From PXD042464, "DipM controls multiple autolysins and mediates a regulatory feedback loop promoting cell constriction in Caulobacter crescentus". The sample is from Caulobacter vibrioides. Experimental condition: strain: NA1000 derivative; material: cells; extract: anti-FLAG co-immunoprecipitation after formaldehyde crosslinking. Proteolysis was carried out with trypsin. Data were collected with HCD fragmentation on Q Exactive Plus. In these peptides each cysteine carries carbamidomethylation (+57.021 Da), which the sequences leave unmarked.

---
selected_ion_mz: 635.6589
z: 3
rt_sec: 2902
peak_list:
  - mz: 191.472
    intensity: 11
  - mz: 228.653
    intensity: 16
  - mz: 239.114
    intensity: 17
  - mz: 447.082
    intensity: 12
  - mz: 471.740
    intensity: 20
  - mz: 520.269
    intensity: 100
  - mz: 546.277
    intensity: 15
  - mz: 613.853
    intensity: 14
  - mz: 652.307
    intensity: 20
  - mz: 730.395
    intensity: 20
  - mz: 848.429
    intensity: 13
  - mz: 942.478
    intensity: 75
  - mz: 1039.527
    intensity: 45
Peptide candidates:
#1 HTIDQGLTPPDLANAWR, 90%
Elemental formula: C84H129N25O26 | Matched intensity: 86% | Bonds covered: 6 of 16 | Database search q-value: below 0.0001 | Protein match: Cytokinin riboside 5'-monophosphate phosphoribohydrolase (CCNA_01372, A0A0H3C6D2) | Residues: 154-170 | Observed mass: 1903.955 Da
Matched peaks: 239.114 (b2), 471.740 (y8^2), 520.269 (y9^2), 546.277 (y4), 652.307 (b6), 730.395 (y6), 848.429 (b8-H2O), 942.478 (y8), 1039.527 (y9)